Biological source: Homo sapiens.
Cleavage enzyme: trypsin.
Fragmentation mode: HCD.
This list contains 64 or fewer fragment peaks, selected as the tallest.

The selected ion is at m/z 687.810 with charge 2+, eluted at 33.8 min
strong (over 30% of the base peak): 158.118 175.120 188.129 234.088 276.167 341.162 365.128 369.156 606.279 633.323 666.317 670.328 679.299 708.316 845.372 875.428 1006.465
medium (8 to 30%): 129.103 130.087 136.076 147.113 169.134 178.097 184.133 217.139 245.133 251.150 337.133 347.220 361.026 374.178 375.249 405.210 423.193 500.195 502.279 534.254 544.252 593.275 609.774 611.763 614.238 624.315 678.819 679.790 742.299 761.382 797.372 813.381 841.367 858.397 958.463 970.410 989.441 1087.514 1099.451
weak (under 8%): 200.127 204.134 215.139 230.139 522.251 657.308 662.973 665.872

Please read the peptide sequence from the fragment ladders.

A neutral mass of 1373.605 Da follows from the precursor at m/z 687.810 with charge 2+.

For the y series, read from the C-terminus and start from water plus a proton (19.018):
y1 175.120: +156.102 = R
y2 276.167: +101.047 = T
y3 405.210: +129.043 = E
y4 534.254: +129.044 = E
y5 633.323: +99.069 = V
y6 761.382: +128.059 = Q
y7 875.428: +114.046 = N
y8 1006.465: +131.037 = M
Going from the last y ion to the whole peptide (MH+): 368.15 = a gap, left open

b-ion ladder, read starting at the N-terminus, from a single proton (1.007):
b(n) 500.195: +499.188 = a gap, left open
b(n) 614.238: +114.043 = N
b(n) 742.299: +128.061 = Q
b(n) 841.367: +99.068 = V
b(n) 970.410: +129.043 = E
b(n) 1099.451: +129.041 = E
The whole peptide (MH+ - H2O) lies 257.15 above the last b ion, matching possibly E + K, or R + T

These singly charged ions give only part of the sequence: (368.15 Da)MNQVEETR.

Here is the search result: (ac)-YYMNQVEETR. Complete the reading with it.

368.15 Da is (ac)-YY, whose residues add up to 368.137.
Calculated mass 1373.592 Da; observed 1373.605 Da.

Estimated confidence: 90%
Peak labels:
175.120	y1
276.167	y2
405.210	y3
534.254	y4
633.323	y5
761.382	y6
875.428	y7
1006.465	y8
500.195	b3
614.238	b4
742.299	b5
841.367	b6
970.410	b7
1099.451	b8
858.397	y7-NH3
989.441	y8-NH3
679.299	prec-NH3^2+
136.076	imm. Y